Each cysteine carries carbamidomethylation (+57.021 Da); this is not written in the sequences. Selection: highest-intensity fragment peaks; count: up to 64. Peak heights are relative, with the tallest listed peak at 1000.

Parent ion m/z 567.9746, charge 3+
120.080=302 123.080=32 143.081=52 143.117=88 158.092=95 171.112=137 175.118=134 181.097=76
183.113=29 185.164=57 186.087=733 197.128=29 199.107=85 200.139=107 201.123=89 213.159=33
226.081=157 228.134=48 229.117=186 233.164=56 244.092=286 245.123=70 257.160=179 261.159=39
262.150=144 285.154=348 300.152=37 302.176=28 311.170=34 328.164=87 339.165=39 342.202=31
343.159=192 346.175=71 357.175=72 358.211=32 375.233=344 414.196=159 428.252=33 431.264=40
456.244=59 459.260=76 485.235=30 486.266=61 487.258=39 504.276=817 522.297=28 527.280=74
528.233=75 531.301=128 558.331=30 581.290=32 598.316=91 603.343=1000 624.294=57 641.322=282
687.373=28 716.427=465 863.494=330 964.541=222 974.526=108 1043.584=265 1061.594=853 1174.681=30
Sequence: [Carbamyl]-AAVENLPTFLVELSR, 99%
Calculated mass: 1700.9097 Da
Error: -4.6 ppm
Matched intensity: 94%
Cleavages seen: 13 of 14
Protein match: Importin subunit beta-1 (KPNB1, Q14974)
Observed mass: 1700.902 Da
Peak labels: 175.118 y1, 262.150 y2, 375.233 y3, 504.276 y4, 603.343 y5, 302.176 y5(2+), 716.427 y6, 863.494 y7, 964.541 y8, 1061.594 y9, 531.301 y9(2+), 1174.681 y10, 186.087 b2, 285.154 b3, 414.196 b4, 528.233 b5, 641.322 b6, 245.123 y2-17, 358.211 y3-17, 486.266 y4-18, 1043.584 y9-18, 522.297 y9-18(2+), 624.294 b6-17, 158.092 a2, 257.160 a3, 143.117 int AV-28, 171.112 int AV, 181.097 int PT-18, 183.113 int LS-18, 185.164 int LV-28, 199.107 int PT, 200.139 int NL-28, 201.123 int LS, 213.159 int LV, 226.081 int EN-18, 228.134 int NL, 229.117 int VE, 233.164 int FL-28, 244.092 int EN, 261.159 int FL, 300.152 int AVE, 328.164 int PTF-18, 339.165 int ENL-18, 342.202 int LVE, 343.159 int VEN, 346.175 int PTF, 357.175 int ENL, 456.244 int VENL, 459.260 int LPTF, 687.373 int PTFLVE, 120.080 imm. F

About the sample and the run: Sample: Homo sapiens. Recorded for this sample: run type: fraction series; strain: HEK293; material: cells; dose: 1 mg peptide; fraction: 01. Protein cleavage by trypsin. Fragmentation = HCD.